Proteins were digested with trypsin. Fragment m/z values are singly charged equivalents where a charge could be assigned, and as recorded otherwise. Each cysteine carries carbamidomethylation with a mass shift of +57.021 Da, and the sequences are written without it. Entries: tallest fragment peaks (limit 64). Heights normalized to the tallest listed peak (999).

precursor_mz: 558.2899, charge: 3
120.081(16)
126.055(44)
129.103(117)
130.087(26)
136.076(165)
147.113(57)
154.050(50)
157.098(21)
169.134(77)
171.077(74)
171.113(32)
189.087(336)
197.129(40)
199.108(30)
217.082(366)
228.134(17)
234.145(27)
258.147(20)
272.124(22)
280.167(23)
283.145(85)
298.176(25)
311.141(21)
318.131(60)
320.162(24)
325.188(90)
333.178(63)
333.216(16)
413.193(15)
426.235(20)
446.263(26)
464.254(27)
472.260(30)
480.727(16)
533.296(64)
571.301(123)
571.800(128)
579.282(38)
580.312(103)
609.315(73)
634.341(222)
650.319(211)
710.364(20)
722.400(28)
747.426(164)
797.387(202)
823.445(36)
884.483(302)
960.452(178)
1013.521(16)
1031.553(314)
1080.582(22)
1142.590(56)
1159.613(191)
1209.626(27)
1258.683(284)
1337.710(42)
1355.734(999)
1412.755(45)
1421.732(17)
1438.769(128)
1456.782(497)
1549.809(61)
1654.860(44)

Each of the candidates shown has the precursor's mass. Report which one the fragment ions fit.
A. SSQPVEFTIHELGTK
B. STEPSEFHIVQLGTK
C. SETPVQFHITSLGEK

Answer: C
The number of matched b and y ions is 1 for A, 5 for B and 15 for C.

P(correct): 99%
Marked peaks: imm. F = 120.081, y1-H2O = 129.103, y1-NH3 = 130.087, y1 = 147.113, internal-PV-CO = 169.134, internal-LG = 171.113, a2 = 189.087, internal-PV = 197.129, internal-TP = 199.108, b2 = 217.082, internal-VQ = 228.134, y2-H2O = 258.147, internal-TPV-H2O = 280.167, internal-TPV = 298.176, b3 = 318.131, internal-PVQ = 325.188, y3 = 333.178, internal-QFH = 413.193, internal-TPVQ = 426.235, y4 = 446.263, internal-PVQF = 472.260, y5 = 533.296, y10-H2O++ = 571.301, y10-NH3++ = 571.800, y10++ = 580.312, internal-PVQFH = 609.315, y6 = 634.341, internal-PVQFHI = 722.400, y7 = 747.426, y8 = 884.483, y9 = 1031.553, y10-NH3 = 1142.590, y10 = 1159.613, y11 = 1258.683, y12 = 1355.734, y13-H2O = 1438.769, y13 = 1456.782